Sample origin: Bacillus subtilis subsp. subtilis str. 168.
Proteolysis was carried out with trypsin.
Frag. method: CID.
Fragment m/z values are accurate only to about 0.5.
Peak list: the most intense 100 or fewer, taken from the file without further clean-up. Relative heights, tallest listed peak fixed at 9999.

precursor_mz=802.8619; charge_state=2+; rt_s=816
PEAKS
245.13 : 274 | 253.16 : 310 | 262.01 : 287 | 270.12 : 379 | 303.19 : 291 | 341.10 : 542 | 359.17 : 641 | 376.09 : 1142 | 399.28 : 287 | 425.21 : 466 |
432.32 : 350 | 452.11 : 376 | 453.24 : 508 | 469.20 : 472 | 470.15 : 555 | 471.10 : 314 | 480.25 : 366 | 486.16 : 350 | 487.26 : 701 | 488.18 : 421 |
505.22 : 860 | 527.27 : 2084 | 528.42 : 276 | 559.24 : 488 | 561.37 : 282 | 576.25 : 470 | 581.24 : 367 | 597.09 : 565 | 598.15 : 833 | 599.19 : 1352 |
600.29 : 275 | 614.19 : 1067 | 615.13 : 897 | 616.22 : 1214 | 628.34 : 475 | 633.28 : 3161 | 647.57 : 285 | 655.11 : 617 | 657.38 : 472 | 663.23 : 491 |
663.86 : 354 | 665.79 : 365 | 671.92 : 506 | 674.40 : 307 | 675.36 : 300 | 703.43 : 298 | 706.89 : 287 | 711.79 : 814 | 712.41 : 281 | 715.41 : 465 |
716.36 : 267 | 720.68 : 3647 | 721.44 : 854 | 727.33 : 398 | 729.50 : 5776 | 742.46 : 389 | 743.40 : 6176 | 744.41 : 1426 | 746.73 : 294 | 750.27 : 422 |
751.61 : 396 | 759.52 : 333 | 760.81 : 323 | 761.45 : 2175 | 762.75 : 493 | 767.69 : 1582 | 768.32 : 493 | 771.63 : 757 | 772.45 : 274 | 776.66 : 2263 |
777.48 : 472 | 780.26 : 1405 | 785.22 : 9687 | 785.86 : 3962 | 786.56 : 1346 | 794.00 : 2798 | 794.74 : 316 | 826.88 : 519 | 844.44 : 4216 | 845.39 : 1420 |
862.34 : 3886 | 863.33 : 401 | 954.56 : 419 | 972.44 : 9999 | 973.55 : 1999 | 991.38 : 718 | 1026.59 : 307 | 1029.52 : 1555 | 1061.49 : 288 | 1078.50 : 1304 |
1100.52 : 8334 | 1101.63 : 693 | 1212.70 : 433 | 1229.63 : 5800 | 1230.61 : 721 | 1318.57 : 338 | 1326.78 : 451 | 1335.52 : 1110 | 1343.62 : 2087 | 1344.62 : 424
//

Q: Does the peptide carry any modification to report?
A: Modifications to report: none.

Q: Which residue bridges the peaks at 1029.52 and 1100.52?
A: The difference is 71.00, which corresponds to alanine (A), residue mass 71.04.

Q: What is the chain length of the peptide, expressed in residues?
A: It has 14 residues.

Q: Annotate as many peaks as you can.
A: y2-NH3 = 245.13, b2-NH3 = 253.16, b2 = 270.12, y3-NH3 = 359.17, y3 = 376.09, b3 = 399.28, y4 = 505.22, b4 = 527.27, b4 M+1 = 528.42, y5-NH3 = 559.24, y5 = 576.25, y6-NH3 = 616.22, y6 = 633.28, a6 = 715.41, b13++ = 729.50, b6 = 743.40, b6 M+1 = 744.41, y7 = 761.45, precursor-H2O++ = 794.00, b7 = 844.44, y8 = 862.34, y8 M+1 = 863.33, b8-H2O = 954.56, b8 = 972.44, b8 M+1 = 973.55, y9 = 991.38, b9 = 1029.52, y10-NH3 = 1061.49, y10 = 1078.50, b10 = 1100.52, b10 M+1 = 1101.63, b11 = 1229.63, b11 M+1 = 1230.61, y12-NH3 = 1318.57, y12 = 1335.52, b12 = 1343.62, b12 M+1 = 1344.62

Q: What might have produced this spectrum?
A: LREQSETQGAENNE
Confidence: 99%

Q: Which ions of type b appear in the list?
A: b2, b3, b4, b6, b7, b8, b9, b10, b11, b12 and b13.

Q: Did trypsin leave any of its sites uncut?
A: The missed-cleavage count is 1, with no cut after R2.

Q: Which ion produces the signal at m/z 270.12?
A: The peak at m/z 270.12 is assigned to b2, which represents the first 2 residues (LR), charge 1+.